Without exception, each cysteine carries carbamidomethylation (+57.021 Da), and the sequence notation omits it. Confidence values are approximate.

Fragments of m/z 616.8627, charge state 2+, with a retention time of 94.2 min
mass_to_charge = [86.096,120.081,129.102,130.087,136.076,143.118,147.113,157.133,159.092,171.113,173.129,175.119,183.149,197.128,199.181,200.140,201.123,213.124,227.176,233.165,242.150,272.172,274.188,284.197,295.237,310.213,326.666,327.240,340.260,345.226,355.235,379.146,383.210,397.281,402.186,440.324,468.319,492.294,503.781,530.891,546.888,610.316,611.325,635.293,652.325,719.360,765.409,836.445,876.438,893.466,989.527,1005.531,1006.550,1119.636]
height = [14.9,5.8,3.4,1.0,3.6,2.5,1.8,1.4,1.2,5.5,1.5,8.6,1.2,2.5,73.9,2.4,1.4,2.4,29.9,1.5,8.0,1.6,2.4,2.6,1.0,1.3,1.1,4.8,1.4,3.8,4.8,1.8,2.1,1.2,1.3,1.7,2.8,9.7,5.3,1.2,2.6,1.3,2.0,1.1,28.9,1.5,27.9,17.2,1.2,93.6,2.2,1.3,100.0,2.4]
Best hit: LILGALCFAVR, 0.99
Modifications: only the fixed ones | Formula: C57H97N15O13S | Calculated mass: 1231.7111 Da | Precursor mass error: -0.2 ppm | Explained intensity: 91% | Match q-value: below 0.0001 | Source protein: Protein RETICULATA-RELATED 4 (KIW84_073881, A0A9D4VSL0) | Protein positions: 351-361 | Measured neutral mass: 1231.711 Da
Annotation: 86.096 is imm. L/I | 120.081 is imm. F | 143.118 is internal LG-CO | 171.113 is internal LG | 175.119 is y1 | 199.181 is a2 | 227.176 is b2 | 242.150 is internal LGA | 274.188 is y2 | 284.197 is internal ILG | 326.666 is y5++ | 340.260 is b3 | 345.226 is y3 | 355.235 is internal ILGA | 379.146 is internal CFA | 383.210 is y6++ | 397.281 is b4 | 440.324 is a5 | 468.319 is b5 | 492.294 is y4 | 503.781 is y9++ | 635.293 is y5-NH3 | 652.325 is y5 | 765.409 is y6 | 836.445 is y7 | 876.438 is y8-NH3 | 893.466 is y8 | 989.527 is y9-NH3 | 1006.550 is y9 | 1119.636 is y10

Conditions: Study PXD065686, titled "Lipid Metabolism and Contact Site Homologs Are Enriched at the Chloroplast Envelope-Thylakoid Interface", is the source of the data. The sample derives from Lathyrus oleraceus. Digestion enzyme: trypsin. MS instrument: Orbitrap Eclipse.